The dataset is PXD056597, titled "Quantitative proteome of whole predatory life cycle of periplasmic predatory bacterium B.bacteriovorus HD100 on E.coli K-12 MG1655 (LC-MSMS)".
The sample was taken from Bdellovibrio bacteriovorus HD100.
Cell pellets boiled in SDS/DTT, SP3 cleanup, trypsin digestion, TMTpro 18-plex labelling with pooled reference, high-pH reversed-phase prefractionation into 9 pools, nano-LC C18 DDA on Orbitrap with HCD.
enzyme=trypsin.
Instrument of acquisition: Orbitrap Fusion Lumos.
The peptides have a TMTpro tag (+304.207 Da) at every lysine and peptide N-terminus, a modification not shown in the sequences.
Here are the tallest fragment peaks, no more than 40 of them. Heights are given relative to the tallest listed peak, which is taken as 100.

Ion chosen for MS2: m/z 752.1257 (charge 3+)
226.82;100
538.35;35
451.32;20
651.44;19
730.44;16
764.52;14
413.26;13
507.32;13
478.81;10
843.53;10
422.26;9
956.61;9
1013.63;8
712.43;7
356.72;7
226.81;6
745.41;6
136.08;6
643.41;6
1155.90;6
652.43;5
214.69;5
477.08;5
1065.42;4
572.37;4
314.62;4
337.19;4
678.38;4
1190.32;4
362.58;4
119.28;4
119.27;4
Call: GPLASILGYSQVILSK
Confidence in the match: 99%
PTMs: only the fixed ones | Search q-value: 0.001 | Source protein: histidine kinase (Bd3126, Q6MIM8) | Organism: Bdellovibrio bacteriovorus | Measured neutral mass: 2253.355 Da | Order not fixed by the main ion series: G1-L3, Y9-V12
Fragment assignments:
451.32 y1
538.35 y2
651.44 y3
764.52 y4
572.37 b3
643.41 b4
730.44 b5
843.53 b6
956.61 b7
1013.63 b8
712.43 b5-18
136.08 Y immonium